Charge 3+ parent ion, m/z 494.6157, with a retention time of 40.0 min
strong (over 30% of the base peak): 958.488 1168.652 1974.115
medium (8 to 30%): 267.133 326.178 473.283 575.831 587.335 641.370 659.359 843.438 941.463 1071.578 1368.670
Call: ISIPLDSNLRPEK, 90%
Formula: C65H112N18O21; Cleavages seen: 4 of 12; Neutral mass: 1480.825 Da
Fragment matches: y11++ 641.370 | b12-H2O++ 659.359 | y8-NH3 941.463 | y8 958.488 | y9 1071.578 | y10 1168.652

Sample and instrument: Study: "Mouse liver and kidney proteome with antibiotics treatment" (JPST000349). Sample from Mus musculus. The sample: material: kidney. The protein sample was treated with trypsin for digestion. MS instrument: TripleTOF 5600.